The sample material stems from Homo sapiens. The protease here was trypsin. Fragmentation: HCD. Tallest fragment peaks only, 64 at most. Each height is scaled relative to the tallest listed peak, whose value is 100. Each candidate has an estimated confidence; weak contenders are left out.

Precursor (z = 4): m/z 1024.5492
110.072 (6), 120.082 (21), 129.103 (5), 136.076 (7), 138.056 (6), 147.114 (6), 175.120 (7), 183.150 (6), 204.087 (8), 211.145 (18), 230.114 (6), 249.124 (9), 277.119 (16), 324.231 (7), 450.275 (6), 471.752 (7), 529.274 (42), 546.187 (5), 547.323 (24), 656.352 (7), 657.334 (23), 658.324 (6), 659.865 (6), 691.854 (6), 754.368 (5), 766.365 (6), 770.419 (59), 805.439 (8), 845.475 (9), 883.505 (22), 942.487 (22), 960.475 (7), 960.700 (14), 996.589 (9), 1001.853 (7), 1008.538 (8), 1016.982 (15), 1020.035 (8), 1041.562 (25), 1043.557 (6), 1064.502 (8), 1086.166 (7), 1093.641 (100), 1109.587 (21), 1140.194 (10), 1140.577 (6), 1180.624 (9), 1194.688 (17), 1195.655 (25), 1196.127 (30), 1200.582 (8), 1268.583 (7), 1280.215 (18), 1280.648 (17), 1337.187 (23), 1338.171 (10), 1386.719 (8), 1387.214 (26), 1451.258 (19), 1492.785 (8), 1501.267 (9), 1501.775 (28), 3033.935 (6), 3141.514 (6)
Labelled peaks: 175.12 y1 +R, 529.27 y4 +PEQ, 657.33 y5 +Q, 770.42 y6 +I, 883.51 y7 +I, 996.59 y8 +L, 1093.64 y9 +P, 547.32 y9(2+), 1194.69 y10 +T, 942.49 b9, 471.75 b9(2+), 1041.56 b10 +V, 656.35 b13(2+) +VNG, 805.44 b16(2+) +ANI, 1337.19 b26(2+), 1386.72 b27(2+) +V, 1501.27 b29(2+) +QT, 1020.04 precursor-17(4+), 183.15 int PL-28, 211.15 int PL, 230.11 int QT, 324.23 int PLI, 110.07 immonium H, 1387.21 b27(2+) 13C, 1501.78 b29(2+) 13C
Sequence: KGELESNLAVVNGANISVIQHESPADVQTPLIIQPEQR at M+1 - 70% / KGELESNLAVVNGANISVIQ(deam)HESPADVQTPLIIQPEQR - 10% / KGELESNLAVVNGANISVIQHESPADVQ(deam)TPLIIQPEQR - 5%
Protein: Dual E2 ubiquitin-conjugating enzyme/E3 ubiquitin-protein ligase BIRC6 (BIRC6, Q9NR09)
Organism: Homo sapiens